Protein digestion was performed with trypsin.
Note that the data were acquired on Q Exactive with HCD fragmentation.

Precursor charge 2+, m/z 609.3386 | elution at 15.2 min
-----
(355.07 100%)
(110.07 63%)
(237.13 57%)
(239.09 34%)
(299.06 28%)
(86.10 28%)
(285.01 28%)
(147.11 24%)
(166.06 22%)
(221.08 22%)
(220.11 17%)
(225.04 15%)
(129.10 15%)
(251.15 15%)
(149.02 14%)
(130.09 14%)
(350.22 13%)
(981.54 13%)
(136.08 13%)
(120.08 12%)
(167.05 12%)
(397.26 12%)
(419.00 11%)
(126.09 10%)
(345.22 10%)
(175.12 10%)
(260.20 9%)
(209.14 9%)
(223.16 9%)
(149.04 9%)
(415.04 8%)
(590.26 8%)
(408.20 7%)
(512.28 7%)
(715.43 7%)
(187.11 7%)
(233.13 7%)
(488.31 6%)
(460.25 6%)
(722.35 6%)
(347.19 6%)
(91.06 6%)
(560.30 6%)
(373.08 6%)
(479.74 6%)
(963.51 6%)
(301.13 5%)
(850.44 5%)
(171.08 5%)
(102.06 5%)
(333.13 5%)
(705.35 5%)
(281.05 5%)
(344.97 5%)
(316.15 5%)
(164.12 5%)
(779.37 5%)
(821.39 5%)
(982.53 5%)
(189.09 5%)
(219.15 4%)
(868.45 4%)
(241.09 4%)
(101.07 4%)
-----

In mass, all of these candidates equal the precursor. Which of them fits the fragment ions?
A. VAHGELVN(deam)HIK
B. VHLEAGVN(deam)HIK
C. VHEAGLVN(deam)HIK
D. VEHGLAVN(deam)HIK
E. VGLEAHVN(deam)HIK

Answer B: VHLEAGVN(deam)HIK.

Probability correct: 0.98
Peak annotations:
147.11	y1
260.20	y2
397.26	y3
512.28	y4
868.45	y8
981.54	y9
237.13	b2
350.22	b3
479.74	b9(2+)
129.10	y1-H2O
130.09	y1-NH3
850.44	y8-H2O
963.51	y9-H2O
209.14	a2
86.10	L/I immonium
102.06	E immonium
110.07	H immonium